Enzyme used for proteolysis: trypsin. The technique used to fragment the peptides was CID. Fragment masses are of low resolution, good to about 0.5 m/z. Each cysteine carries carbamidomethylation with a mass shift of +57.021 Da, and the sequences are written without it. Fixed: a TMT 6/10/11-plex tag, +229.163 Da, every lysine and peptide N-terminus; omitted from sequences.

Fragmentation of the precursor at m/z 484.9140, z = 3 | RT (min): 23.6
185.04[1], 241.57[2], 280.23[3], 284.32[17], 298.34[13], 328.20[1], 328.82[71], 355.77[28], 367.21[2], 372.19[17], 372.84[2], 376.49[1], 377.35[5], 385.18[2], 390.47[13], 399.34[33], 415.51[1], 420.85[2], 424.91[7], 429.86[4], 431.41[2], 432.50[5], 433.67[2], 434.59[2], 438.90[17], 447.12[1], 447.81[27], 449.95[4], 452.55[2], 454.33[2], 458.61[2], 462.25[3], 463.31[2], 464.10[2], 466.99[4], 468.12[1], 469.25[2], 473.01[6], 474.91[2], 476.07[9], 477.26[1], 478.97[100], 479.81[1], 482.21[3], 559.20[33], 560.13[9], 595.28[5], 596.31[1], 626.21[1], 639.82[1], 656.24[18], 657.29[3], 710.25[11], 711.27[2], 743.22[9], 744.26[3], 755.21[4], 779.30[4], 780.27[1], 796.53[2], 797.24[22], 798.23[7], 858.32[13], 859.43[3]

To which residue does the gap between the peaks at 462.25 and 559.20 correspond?
Here the gap is 96.95, a match for proline (P) with its residue mass of 97.05.

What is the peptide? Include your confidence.
HDIDSPPASER (99%)

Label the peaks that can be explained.
241.57 b2++
280.23 y5++
298.34 b3++
328.82 y6++
355.77 b4++
372.19 y7++
399.34 b5++
429.86 y8++
438.90 b6-H2O++
447.81 b6++
462.25 y4
478.97 p-H2O+++
482.21 b2
559.20 y5
560.13 y5 M+1
595.28 b3
596.31 b3 M+1
656.24 y6
657.29 y6 M+1
710.25 b4
711.27 b4 M+1
743.22 y7
744.26 y7 M+1
779.30 b5-H2O
780.27 b5-H2O M+1
797.24 b5
798.23 b5 M+1
858.32 y8
859.43 y8 M+1

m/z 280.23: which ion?
Peak at m/z 280.23, assigned y5++: the last 5 residues (PASER), charge 2+.

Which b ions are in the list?
b2, b3, b4, b5 and b6.

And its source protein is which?
DOMON domain-containing protein FRRS1L (Frrs1l, B1AXV0), residues 242 to 252.

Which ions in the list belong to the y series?
y4, y5, y6, y7 and y8.